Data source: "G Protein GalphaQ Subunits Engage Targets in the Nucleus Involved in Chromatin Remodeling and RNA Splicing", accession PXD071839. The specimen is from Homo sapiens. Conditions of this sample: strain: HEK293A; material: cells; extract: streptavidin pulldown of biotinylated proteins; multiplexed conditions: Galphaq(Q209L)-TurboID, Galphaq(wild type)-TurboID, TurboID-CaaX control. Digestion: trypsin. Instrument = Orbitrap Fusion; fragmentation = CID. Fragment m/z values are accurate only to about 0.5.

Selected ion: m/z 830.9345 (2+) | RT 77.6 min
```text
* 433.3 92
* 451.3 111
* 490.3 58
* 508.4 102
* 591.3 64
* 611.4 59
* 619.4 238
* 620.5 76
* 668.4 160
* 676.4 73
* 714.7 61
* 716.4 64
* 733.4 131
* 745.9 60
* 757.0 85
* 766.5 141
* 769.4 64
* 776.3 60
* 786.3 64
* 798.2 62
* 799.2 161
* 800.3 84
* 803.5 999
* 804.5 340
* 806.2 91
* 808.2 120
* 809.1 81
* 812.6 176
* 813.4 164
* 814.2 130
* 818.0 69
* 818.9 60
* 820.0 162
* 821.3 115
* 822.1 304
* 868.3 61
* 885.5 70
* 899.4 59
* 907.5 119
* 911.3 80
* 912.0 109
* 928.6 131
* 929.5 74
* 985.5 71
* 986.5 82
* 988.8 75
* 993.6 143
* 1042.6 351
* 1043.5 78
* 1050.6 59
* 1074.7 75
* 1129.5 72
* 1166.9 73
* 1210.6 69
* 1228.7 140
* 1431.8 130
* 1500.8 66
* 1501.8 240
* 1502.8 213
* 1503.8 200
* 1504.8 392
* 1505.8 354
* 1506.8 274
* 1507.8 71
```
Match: [TMTpro]-GAGEGGPYGC[Carbamidomethyl]K[TMTpro] [99%]
Modified residues: a TMTpro tag on the N-terminus, carbamidomethylation on C10 and a TMTpro tag on K11
Theoretical neutral mass: 1659.8536 Da
Matched intensity: 28%
Neutral mass: 1659.854 Da
Annotated peaks:
```text
* 433.3 92 [b(2)]
* 451.3 111 [y(1)]
* 490.3 58 [b(3)]
* 508.4 102 [unassigned]
* 591.3 64 [a(4)]
* 611.4 59 [y(2)]
* 619.4 238 [b(4)]
* 620.5 76 [b(4) isotope]
* 668.4 160 [y(3)]
* 676.4 73 [b(5)]
* 714.7 61 [unassigned]
* 716.4 64 [b(6)-NH3]
* 733.4 131 [b(6)]
* 745.9 60 [unassigned]
* 757.0 85 [unassigned]
* 766.5 141 [unassigned]
* 769.4 64 [unassigned]
* 776.3 60 [unassigned]
* 786.3 64 [unassigned]
* 798.2 62 [unassigned]
* 799.2 161 [unassigned]
* 800.3 84 [unassigned]
* 803.5 999 [unassigned]
* 804.5 340 [unassigned]
* 806.2 91 [unassigned]
* 808.2 120 [unassigned]
* 809.1 81 [unassigned]
* 812.6 176 [unassigned]
* 813.4 164 [unassigned]
* 814.2 130 [unassigned]
* 818.0 69 [unassigned]
* 818.9 60 [unassigned]
* 820.0 162 [unassigned]
* 821.3 115 [unassigned]
* 822.1 304 [precursor-H2O 2+]
* 868.3 61 [unassigned]
* 885.5 70 [unassigned]
* 899.4 59 [unassigned]
* 907.5 119 [unassigned]
* 911.3 80 [unassigned]
* 912.0 109 [unassigned]
* 928.6 131 [y(5)]
* 929.5 74 [y(5) isotope]
* 985.5 71 [y(6)]
* 986.5 82 [unassigned]
* 988.8 75 [unassigned]
* 993.6 143 [b(8)]
* 1042.6 351 [y(7)]
* 1043.5 78 [y(7) isotope]
* 1050.6 59 [b(9)]
* 1074.7 75 [unassigned]
* 1129.5 72 [unassigned]
* 1166.9 73 [unassigned]
* 1210.6 69 [unassigned]
* 1228.7 140 [y(9)]
* 1431.8 130 [unassigned]
* 1500.8 66 [unassigned]
* 1501.8 240 [unassigned]
* 1502.8 213 [unassigned]
* 1503.8 200 [unassigned]
* 1504.8 392 [unassigned]
* 1505.8 354 [unassigned]
* 1506.8 274 [unassigned]
* 1507.8 71 [unassigned]
```